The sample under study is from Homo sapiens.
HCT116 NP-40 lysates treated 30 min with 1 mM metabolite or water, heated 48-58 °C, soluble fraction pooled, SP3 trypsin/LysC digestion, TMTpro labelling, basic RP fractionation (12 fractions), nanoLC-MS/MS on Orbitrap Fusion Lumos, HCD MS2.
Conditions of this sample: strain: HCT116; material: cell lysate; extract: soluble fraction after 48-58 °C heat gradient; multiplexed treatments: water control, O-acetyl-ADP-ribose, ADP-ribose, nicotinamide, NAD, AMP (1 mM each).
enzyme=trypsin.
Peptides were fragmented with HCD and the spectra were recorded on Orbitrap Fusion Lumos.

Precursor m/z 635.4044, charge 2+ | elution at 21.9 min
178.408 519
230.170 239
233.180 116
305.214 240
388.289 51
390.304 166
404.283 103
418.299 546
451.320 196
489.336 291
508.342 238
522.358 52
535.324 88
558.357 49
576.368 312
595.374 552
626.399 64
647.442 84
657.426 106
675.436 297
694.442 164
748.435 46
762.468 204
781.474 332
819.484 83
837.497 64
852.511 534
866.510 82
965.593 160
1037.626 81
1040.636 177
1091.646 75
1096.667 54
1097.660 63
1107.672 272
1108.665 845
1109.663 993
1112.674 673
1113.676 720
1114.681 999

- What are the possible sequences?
  [TMTpro]-LASVSGK[TMTpro] [99%]

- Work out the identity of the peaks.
  y1+ = 451.320 | y2+ = 508.342 | y3+ = 595.374 | y4+ = 694.442 | y5+ = 781.474 | y6+ = 852.511 | b1+ = 418.299 | b2+ = 489.336 | b3+ = 576.368 | b4+ = 675.436 | b5+ = 762.468 | b6+ = 819.484 | b3-H2O+ = 558.357 | b4-H2O+ = 657.426 | a1+ = 390.304 | a4+ = 647.442 | prec-H2O++ = 626.399 | tag ion = 305.214

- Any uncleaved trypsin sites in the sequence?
  Count: 0.